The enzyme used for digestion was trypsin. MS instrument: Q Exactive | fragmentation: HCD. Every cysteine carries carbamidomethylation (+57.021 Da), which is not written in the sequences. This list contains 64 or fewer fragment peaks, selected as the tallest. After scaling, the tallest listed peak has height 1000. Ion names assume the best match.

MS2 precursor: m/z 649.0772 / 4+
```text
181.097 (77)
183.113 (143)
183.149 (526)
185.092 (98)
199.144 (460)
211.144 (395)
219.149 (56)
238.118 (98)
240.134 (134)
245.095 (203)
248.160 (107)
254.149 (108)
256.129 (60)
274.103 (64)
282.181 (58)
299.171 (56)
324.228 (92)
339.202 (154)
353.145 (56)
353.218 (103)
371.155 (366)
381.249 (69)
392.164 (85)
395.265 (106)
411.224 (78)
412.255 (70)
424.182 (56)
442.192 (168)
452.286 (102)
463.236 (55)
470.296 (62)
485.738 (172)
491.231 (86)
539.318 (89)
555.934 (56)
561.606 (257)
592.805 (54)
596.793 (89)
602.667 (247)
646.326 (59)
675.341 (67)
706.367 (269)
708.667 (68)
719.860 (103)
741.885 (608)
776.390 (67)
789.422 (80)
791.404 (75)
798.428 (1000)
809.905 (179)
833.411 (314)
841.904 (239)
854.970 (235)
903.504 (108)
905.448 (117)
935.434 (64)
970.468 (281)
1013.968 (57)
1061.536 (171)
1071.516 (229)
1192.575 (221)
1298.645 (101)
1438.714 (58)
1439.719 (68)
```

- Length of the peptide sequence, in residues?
  The peptide has 24 residues.

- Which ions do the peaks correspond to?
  {"y2": 248.16, "y3": 411.22, "y4": 539.32, "y6": 791.40, "y7": 905.45, "y9": 1061.54, "y10": 1192.58, "y10^2": 596.79, "y11^2": 646.33, "y12": 1438.71, "y12^2": 719.86, "y14^2": 841.90, "y14^3": 561.61, "y18^2": 1013.97, "y19^3": 708.67, "b2": 199.14, "b5": 470.30, "b19^2": 970.47, "y14-64^2": 809.91, "b4-18": 381.25, "b5-18": 452.29, "int. SAP-18": 238.12, "int. SAP": 256.13, "int. SAD": 274.10, "int. PSAD": 371.16, "int. PM(ox)F": 392.16, "int. PSADA": 442.19, "int. PM(ox)FV": 491.23, "y12+i": 1439.72}

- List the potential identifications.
  VVISAPSADAPM(ox)FVMGVNHDKYTK (99%)

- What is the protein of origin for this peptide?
  Glyceraldehyde-3-phosphate dehydrogenase (Cthe_0137, A3DBP9, Acetivibrio thermocellus), residues 118 to 141.

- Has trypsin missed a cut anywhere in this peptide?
  Yes, 1; the enzyme did not cut after K21.

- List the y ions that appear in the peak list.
  y2, y3, y4, y6, y7, y9, y10, y11, y12, y14, y18 and y19.